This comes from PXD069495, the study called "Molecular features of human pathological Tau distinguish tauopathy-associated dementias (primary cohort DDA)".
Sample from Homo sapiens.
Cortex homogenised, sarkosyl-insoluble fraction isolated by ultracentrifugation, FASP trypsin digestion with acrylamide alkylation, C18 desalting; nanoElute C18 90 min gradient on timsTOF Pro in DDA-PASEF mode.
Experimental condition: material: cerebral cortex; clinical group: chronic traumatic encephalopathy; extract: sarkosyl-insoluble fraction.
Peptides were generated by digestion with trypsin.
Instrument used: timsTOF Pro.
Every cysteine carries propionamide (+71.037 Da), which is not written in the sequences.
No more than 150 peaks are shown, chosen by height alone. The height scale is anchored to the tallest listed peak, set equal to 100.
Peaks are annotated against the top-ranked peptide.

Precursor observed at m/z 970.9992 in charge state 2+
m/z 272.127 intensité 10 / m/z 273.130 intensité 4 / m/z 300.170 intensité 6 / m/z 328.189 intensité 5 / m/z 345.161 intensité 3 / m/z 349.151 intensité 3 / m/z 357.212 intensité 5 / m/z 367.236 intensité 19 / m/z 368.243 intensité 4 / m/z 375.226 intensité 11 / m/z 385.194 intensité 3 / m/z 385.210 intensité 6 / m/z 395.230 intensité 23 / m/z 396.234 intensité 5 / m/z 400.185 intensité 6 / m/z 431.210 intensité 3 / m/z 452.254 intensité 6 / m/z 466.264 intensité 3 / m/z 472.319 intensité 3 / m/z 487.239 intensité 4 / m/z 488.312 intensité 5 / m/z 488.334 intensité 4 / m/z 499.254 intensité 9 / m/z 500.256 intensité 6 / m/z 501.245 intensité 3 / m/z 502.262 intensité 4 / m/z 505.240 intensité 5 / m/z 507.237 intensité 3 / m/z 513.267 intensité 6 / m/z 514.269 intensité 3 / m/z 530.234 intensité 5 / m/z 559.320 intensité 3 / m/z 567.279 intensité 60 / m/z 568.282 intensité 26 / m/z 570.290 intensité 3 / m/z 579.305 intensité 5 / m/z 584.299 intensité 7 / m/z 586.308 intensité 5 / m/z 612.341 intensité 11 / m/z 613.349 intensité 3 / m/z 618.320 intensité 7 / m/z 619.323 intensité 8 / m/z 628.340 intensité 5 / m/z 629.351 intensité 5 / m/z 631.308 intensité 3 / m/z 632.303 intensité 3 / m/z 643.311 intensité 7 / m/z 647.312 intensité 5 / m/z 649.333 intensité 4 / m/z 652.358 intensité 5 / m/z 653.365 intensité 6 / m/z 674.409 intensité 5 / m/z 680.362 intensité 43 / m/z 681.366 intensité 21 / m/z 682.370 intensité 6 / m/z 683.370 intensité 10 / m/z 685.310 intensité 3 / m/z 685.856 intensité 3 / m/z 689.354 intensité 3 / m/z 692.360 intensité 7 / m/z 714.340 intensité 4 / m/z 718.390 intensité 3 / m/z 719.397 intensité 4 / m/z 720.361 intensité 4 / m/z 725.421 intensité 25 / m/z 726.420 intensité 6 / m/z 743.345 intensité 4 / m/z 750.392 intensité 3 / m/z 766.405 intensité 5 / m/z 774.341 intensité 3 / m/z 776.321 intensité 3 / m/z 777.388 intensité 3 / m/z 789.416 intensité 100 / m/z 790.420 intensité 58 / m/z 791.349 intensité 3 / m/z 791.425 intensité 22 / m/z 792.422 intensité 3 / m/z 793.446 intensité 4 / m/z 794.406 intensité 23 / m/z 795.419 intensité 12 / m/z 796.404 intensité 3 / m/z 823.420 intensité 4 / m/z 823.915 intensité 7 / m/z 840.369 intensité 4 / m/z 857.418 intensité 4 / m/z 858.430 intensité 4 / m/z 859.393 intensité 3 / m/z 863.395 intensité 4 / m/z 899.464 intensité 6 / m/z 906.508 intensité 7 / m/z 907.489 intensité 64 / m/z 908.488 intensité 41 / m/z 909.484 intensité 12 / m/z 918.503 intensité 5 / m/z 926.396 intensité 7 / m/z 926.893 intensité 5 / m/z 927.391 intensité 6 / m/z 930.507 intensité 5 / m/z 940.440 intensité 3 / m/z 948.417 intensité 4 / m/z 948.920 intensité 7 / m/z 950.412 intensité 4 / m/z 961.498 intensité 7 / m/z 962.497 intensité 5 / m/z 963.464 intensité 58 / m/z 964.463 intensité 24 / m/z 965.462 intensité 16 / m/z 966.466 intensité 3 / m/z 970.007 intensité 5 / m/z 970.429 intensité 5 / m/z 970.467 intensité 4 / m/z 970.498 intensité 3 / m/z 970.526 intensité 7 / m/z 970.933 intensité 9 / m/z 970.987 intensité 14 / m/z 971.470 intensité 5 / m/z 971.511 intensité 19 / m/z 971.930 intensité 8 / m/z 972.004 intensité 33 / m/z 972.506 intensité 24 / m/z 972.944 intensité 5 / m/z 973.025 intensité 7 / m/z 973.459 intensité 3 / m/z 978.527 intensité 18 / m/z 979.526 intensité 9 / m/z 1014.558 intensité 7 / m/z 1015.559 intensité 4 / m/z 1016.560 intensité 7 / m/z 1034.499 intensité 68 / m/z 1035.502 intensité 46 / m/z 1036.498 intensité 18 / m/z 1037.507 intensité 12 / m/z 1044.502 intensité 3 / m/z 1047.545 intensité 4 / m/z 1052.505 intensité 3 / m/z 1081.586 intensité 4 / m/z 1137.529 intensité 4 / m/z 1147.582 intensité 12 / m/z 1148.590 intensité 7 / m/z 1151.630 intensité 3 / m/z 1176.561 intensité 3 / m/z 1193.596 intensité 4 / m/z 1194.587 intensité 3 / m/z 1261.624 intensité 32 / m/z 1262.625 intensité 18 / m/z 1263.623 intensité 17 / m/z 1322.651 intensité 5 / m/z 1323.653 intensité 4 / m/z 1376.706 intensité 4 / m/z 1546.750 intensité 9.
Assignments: 375.226 = y3 +DLK | 488.312 = y4 +L | 692.360 = y6 +GM(ox) | 789.416 = y7 +P | 963.464 = y8 +C | 1034.499 = y9 +A | 1147.582 = y10 +I | 1261.624 = y11 +N | 631.308 = y11++ | 1546.750 = y14 +GDI | 823.420 = y15++ +V | 395.230 = b4 | 452.254 = b5 +G | 567.279 = b6 +D | 680.362 = b7 +I | 794.406 = b8 +N | 907.489 = b9 +I | 978.527 = b10 +A | 357.212 = y3-H2O | 618.320 = y5-NH3 | 725.421 = y7-CH4SO | 899.464 = y8-CH4SO | 970.498 = y9-CH4SO | 791.425 = y15-CH4SO++ | 777.388 = b8-NH3 | 961.498 = b10-NH3 | 367.236 = a4 | 766.405 = a8 | 272.127 = VGD internal | 385.210 = IVGD internal | 400.185 = GDIN internal | 643.311 = PGM(ox)LDL internal | 273.130 = VGD internal 13C | 368.243 = a4 13C | 396.234 = b4 13C | 568.282 = b6 13C | 681.366 = b7 13C | 682.370 = b7 13C2 | 726.420 = y7-CH4SO 13C | 790.420 = y7 13C | 908.488 = b9 13C | 909.484 = b9 13C2 | 962.497 = b10-NH3 13C | 964.463 = y8 13C | 965.462 = y8 13C2 | 966.466 = y8 13C3 | 979.526 = b10 13C | 1035.502 = y9 13C | 1036.498 = y9 13C2 | 1037.507 = y9 13C3 | 1148.590 = y10 13C | 1262.625 = y11 13C | 1263.623 = y11 13C2
Proposed peptides:
1) (pyro)-QAIVGDINIACPGM(ox)LDLK [near certain, 99%]
Chemical formula: C84H141N21O27S2; Calculated monoisotopic mass: 1939.9747 Da; Precursor error: +4.7 ppm; Explained intensity: 66%; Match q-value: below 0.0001; Protein match: Acyl-CoA-binding domain-containing protein 7 (ACBD7, Q8N6N7); Protein positions: 35-52; Protein's organism: Homo sapiens; Observed mass: 1939.984 Da; Residues the ladder does not order: Q1-I3, G13-M14, D16-K18